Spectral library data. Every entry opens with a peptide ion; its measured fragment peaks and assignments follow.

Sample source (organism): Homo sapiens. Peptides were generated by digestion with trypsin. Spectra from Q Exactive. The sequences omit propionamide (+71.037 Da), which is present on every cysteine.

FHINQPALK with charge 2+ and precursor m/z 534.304
60.045 <437>  70.066 <6440>(Imm-P)  71.115 <404>  72.081 <2390>  74.060 <431>  84.045 <643>(Imm-Q-NH3)  84.081 <3013>(Imm-K-NH3)  86.097 <7725>(Imm-L/I)  87.056 <435>(Imm-N)  88.039 <261>
101.071 <810>(Imm-Q)  101.107 <287>(Imm-K)  102.055 <562>  104.016 <271>  104.053 <825>  110.071 <4487>(Imm-H)  111.092 <369>  112.087 <362>  115.087 <293>  120.081 <2612>(Imm-F)
129.102 <4446>(y1-H2O)  130.086 <2325>(y1-NH3)  136.076 <1818>  138.066 <332>  143.118 <505>  147.112 <3826>(y1)  150.058 <555>  155.081 <388>  159.076 <582>  166.061 <2390>
167.081 <403>  169.097 <969>(int PA)  169.133 <510>  171.112 <1492>  173.128 <689>  175.053 <499>  175.119 <2123>  183.149 <445>  185.092 <630>  187.144 <390>
199.107 <2373>  199.180 <654>  201.123 <483>  212.118 <1141>  213.087 <536>  223.155 <1085>(int HI-CO)  226.119 <335>(int QP)  227.175 <789>  228.134 <527>(int IN)  233.164 <311>
242.185 <289>(y2-H2O)  244.166 <602>  251.150 <955>(int HI)  257.138 <2603>(a2)  257.161 <388>  260.196 <1368>(y2)  261.159 <614>  267.110 <172>  268.107 <2842>  268.130 <1226>
272.169 <244>  280.166 <616>  282.181 <928>(int PAL)  285.134 <10000>(b2)  288.138 <234>  297.154 <227>(int QPA)  298.174 <247>  305.149 <226>  306.665 <210>  353.218 <316>
356.192 <478>(int INQ)  363.198 <304>  371.230 <517>  381.211 <712>  398.218 <1753>(b3)  428.286 <3896>(y4)  453.243 <275>(int INQP)  470.271 <742>  485.211 <580>  493.250 <622>(int HINQ)
499.229 <289>  505.768 <399>  517.313 <536>  524.279 <348>  529.286 <299>  538.335 <222>  539.316 <336>(y5-NH3)  640.318 <2235>(b5)  650.353 <146>  654.353 <155>
661.340 <312>  668.371 <5537>  670.386 <2216>(y6)  692.348 <152>  737.365 <673>(b6)  783.473 <2778>(y7)  808.401 <280>(b7)  868.481 <170>  920.529 <5605>(y8)  1049.582 <169>
Estimated probability: 99%